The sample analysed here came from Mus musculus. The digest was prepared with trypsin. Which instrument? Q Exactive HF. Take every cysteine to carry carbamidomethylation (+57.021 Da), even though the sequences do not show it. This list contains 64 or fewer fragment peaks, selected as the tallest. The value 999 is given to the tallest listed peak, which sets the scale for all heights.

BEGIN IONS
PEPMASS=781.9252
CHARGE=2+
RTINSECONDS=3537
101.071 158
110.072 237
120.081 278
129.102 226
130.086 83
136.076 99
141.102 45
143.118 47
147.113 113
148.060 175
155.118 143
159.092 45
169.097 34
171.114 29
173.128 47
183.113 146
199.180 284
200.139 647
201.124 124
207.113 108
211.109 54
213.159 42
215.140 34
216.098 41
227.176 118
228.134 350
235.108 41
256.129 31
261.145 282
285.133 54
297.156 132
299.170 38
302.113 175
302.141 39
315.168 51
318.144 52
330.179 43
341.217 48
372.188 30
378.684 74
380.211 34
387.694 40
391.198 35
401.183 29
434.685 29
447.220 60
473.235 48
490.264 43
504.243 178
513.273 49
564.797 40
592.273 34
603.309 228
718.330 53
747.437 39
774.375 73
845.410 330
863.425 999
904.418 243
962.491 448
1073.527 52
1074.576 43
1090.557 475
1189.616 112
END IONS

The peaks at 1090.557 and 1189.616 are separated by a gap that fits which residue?
With a residue mass of 99.068, valine (V) matches the gap of 99.059.

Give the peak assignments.
y1 = 148.060 | y2 = 261.145 | b3 = 391.198 | b4 = 490.264 | b8 = 863.425 | b9 = 962.491 | b10 = 1090.557 | b11 = 1189.616 | b4-17 = 473.235 | b7-18 = 774.375 | b7-18(2+) = 387.694 | b8-18 = 845.410 | b10-17 = 1073.527 | int. VNT-18 = 297.156 | int. AVQ = 299.170 | int. VNT = 315.168 | int. QVL = 341.217 | Imm-Q = 101.071 | Imm-F = 120.081

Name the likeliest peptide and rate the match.
KFDVNTSAVQVLIE (firm)

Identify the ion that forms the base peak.
The ion observed at m/z 863.425 is b8. It represents the first 8 residues (KFDVNTSA), charge 1+.

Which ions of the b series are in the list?
b3, b4, b8, b9, b10 and b11.

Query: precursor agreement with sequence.
Error +0.4 ppm vs. calculated m/z 781.9249.

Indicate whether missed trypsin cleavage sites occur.
Missed cleavages: 1; C-terminal to K1.